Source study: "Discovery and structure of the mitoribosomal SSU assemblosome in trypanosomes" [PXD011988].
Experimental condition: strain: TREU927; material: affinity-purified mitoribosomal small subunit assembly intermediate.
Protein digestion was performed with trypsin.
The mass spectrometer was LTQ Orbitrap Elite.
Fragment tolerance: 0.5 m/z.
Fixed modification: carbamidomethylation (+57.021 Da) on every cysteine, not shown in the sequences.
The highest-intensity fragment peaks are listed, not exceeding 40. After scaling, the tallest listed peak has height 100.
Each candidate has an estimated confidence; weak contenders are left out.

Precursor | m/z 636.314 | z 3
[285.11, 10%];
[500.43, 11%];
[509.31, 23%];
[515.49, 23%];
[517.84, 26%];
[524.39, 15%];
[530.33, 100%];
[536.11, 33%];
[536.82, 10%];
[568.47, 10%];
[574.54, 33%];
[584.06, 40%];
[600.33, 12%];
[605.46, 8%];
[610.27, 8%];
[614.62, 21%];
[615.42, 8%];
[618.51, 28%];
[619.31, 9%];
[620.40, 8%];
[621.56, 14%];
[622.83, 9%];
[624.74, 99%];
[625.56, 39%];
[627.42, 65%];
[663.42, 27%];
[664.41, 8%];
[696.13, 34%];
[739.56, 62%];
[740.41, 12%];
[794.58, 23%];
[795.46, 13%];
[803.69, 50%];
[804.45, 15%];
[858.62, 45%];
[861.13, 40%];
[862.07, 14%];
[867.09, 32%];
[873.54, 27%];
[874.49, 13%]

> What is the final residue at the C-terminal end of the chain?
Arginine, symbol R.

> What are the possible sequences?
1) WDQSHSHRPLPYVER (very high)

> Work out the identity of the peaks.
y5 at 663.42, y7 at 873.54, y8^2+ at 515.49, y9^2+ at 584.06, y10^2+ at 627.42, y11^2+ at 696.13, y12^2+ at 739.56, y13^2+ at 803.69, y13^3+ at 536.11, y14^2+ at 861.13, y14^3+ at 574.54, b8^2+ at 517.84, b10^2+ at 622.83, b14^2+ at 867.09, y10-H2O^2+ at 618.51, y5 iso1 at 664.41, y7 iso1 at 874.49

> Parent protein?
Uncharacterized protein (Tb11.01.2340, Q383M2), residues 43 to 57.

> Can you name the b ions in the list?
b8, b10 and b14.

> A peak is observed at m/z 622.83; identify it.
The ion at m/z 622.83 is b10^2+, corresponding to the first 10 residues (WDQSHSHRPL), charge 2+.

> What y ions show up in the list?
y5, y7, y8, y9, y10, y11, y12, y13 and y14.